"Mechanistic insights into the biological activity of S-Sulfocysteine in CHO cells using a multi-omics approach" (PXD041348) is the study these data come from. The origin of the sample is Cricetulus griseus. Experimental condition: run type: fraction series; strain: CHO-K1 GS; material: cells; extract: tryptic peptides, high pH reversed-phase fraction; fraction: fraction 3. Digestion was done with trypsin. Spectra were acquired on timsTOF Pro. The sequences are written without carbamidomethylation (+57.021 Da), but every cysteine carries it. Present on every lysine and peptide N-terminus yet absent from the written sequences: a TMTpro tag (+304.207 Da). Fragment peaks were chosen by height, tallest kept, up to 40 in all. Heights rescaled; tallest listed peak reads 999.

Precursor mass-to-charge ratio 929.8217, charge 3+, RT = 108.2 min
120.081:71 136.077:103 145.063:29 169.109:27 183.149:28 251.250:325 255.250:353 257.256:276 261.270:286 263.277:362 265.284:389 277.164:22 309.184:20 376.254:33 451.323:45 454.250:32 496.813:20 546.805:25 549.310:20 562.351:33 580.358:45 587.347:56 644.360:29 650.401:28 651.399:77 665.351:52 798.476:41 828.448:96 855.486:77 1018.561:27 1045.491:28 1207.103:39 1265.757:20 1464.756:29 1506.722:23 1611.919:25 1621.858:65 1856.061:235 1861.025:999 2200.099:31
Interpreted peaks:
451.323 → y1
580.358 → y2
651.399 → y3
798.476 → y4
855.486 → y5
1018.561 → y6
1506.722 → y11
376.254 → b1
587.347 → b3
644.360 → b4
828.448 → b6
562.351 → y2-H2O
120.081 → immonium F
136.077 → immonium Y
Candidate sequences: {"APNGPSPIATASGQSEYGFAEK": "99%"}
Monoisotopic mass: 2786.4372 Da
Explained intensity: 17%
Cleavages seen: 11 of 21
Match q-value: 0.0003
Precursor neutral mass: 2786.443 Da
Stretches of unproven order: P2-N3, P5-S6, P7-A11, S12-E16